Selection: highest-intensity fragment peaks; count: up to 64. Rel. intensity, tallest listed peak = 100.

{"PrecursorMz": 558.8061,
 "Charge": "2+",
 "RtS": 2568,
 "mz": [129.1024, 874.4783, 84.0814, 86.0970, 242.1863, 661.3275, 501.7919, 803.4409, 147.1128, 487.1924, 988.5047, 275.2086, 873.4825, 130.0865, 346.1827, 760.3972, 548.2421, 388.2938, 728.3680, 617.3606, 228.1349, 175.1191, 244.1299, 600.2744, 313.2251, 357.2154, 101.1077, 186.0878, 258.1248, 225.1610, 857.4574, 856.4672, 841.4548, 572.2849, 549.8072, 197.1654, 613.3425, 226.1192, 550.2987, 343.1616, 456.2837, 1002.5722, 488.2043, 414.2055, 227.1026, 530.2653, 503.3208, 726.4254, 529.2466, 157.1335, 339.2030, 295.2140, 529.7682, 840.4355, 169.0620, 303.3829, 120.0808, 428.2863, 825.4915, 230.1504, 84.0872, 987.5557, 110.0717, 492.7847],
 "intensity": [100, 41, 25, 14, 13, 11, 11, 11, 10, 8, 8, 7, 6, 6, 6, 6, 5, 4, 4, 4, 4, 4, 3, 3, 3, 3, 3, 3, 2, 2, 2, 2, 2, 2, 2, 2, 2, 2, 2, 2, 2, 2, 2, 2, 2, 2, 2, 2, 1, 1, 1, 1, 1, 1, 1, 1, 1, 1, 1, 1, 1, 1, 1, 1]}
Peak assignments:
- y1 +R, 175.1191
- y3 +GN, 346.1827
- y5 +SD, 548.2421
- y6 +L, 661.3275
- y7 +V, 760.3972
- y8 +L, 873.4825
- y9 +D, 988.5047
- b2 +KD, 244.1299
- b3 +L, 357.2154
- b4 +V, 456.2837
- b2-H2O, 226.1192
- b2-NH3, 227.1026
- b3-H2O, 339.2030
- a1, 101.1077
- a4, 428.2863
- parent-H2O^2, 549.8072
- parent-NH3^2, 550.2987
- imm(K-NH3), 84.0814
- imm(L/I), 86.0970
Leading candidate: KDLVLSDGNR
ID confidence: secure, 99%
Chemical formula: C46H81N15O17; Error: +3.7 ppm; Explained intensity: 28%; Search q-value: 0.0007; Protein: RNA-binding protein 5 (RBM5, P52756); Protein positions: 318-327; Residues whose order the peaks leave open: S6-D7, G8-N9

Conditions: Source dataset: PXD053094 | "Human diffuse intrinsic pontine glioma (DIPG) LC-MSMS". The sample is from Homo sapiens. Experimental condition: material: anti-Flag immunoprecipitate from whole-cell lysate; extract: Flag affinity pull-down, SDS-PAGE gel bands. The protease used was trypsin. Instrument: Q Exactive HF; fragmentation: HCD.